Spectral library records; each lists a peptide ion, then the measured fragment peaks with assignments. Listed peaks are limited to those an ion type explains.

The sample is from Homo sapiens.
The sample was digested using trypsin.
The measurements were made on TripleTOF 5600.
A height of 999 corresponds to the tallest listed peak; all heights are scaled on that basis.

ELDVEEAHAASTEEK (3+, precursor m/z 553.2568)
1) 601.273  999 <y11²⁺>
2) 708.327  644 <y13²⁺>
3) 215.140  374 <a2>
4) 650.814  297 <y12²⁺>
5) 225.126  258 <b2-H2O>
6) 276.158  216 <y2>
7) 735.346  198 <y7>
8) 340.151  176 <b3-H2O>
9) 872.418  164 <y8>
10) 536.752  164 <y10²⁺>
11) 258.146  157 <y2-H2O>
12) 592.256  155 <y11-H2O²⁺>
13) 664.325  148 <y6>
14) 472.229  141 <y9²⁺>
15) 436.716  118 <y8²⁺>
16) 527.747  106 <y10-H2O²⁺>
17) 943.443  96 <y9>
18) 439.218  73 <b4-H2O>
19) 229.120  72 <int. LD>
20) 1072.510  71 <y10>
21) 102.055  68 <a1>
22) 467.194  68 <int. EEAH>
23) 259.092  66 <int. EE>
24) 243.139  66 <b2>
25) 110.071  61 <imm(H)>
26) 147.114  59 <y1>
27) 84.045  56 <imm(E-H2O)>
28) 86.097  56 <imm(L/I)>
29) 129.104  52 <y1-H2O>
30) 764.861  51 <y14²⁺>
Probability: 99%